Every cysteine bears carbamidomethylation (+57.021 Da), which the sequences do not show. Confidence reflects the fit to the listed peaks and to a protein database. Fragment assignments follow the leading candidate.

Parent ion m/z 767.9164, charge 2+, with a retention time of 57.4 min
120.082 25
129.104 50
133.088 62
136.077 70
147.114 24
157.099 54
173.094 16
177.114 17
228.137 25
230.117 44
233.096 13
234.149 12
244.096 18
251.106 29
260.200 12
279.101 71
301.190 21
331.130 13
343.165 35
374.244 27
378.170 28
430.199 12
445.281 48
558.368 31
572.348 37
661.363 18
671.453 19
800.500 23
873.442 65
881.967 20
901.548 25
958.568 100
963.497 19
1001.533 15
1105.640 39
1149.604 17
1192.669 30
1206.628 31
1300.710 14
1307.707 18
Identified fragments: 147.11: y1 +K, 260.20: y2 +L, 374.24: y3 +N, 445.28: y4 +A, 558.37: y5 +I, 671.45: y6 +I, 800.50: y7 +E, 901.55: y8 +T, 958.57: y9 +G, 1105.64: y10 +F, 1192.67: y11 +S, 1307.71: y12 +D, 157.10: b2 +VG, 228.14: b3 +A, 343.17: b4 +D, 430.20: b5 +S, 129.10: a2, 244.10: internal GAD, 331.13: internal GADS, 120.08: immonium F
Call: VGADSFGTEIIANLK [confident]
Modifications: none
Elemental formula: C68H111N17O23
Monoisotopic mass: 1533.8039 Da
Error: +9.4 ppm
Matched intensity: 50%
Bond coverage: 13 of 14
Protein match: Ribokinase (rbsK, A0AAW9K6Q3)
Protein's organism: Carnobacterium maltaromaticum
Precursor neutral mass: 1533.818 Da
Order not fixed by the main ion series: V1-G2
Likely co-fragmented peptide: TAGVGPADFFPTLNK [z=2] - 173.09: b2, 230.12: b3, 572.35: y5, 1149.60: y10, 1206.63: y11

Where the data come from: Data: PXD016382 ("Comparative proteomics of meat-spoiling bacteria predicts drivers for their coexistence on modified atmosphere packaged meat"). Conditions of this sample: material: bacterial cells; medium: meat simulation medium; time: exponential growth phase. Enzyme used for proteolysis: trypsin. Measured on Q Exactive HF-X (HCD).